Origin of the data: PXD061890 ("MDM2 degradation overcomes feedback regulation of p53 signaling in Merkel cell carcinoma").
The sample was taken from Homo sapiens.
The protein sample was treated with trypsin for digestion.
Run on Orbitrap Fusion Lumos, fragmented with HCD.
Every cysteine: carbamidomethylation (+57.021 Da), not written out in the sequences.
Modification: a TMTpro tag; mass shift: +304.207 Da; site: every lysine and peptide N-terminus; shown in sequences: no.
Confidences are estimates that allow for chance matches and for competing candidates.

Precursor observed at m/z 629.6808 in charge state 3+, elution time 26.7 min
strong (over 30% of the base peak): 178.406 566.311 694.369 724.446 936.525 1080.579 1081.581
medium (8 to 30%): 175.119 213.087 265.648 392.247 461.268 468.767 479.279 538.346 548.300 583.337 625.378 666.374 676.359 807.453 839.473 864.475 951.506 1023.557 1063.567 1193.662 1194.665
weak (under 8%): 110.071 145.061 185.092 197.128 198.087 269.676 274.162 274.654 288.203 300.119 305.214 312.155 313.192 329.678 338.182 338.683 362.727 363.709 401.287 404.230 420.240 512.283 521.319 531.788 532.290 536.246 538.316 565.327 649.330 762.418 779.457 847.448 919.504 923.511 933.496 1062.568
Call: SSSQLGSPDVSHLIR
Assignment confidence: high
Formula: C74[13C]7H136N22[15N]2O27 | Share of listed intensity explained: 88% | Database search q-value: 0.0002 | Protein: Protein TANC2 (TANC2, Q9HCD6) | Order not fixed by the main ion series: none
What each peak is: 110.071 is Imm-H, 145.061 is int GS, 175.119 is y1, 185.092 is int SP, 213.087 is int PD, 269.676 is y4^2+, 288.203 is y2, 300.119 is int SPD, 305.214 is whole tag, 312.155 is int PDV, 313.192 is y5^2+, 338.182 is int SHL, 362.727 is y6^2+, 392.247 is b1, 401.287 is y3, 420.240 is y7^2+, 461.268 is b2-H2O, 468.767 is y8^2+, 479.279 is b2, 512.283 is y9^2+, 521.319 is y4-NH3, 531.788 is y10-H2O^2+, 532.290 is y10-H2O^2+ 13C, 536.246 is int PDVSH, 538.316 is a3, 538.346 is y4, 548.300 is b3-H2O, 566.311 is b3, 625.378 is y5, 649.330 is int PDVSHL, 666.374 is a4, 676.359 is b4-H2O, 694.369 is b4, 724.446 is y6, 779.457 is a5, 807.453 is b5, 839.473 is y7, 847.448 is b6-NH3, 864.475 is b6, 919.504 is y8-NH3, 923.511 is a7, 933.496 is b7-H2O, 936.525 is y8, 951.506 is b7, 1023.557 is y9, 1062.568 is y10-H2O, 1063.567 is y10-H2O 13C, 1080.579 is y10, 1081.581 is y10 13C, 1193.662 is y11, 1194.665 is y11 13C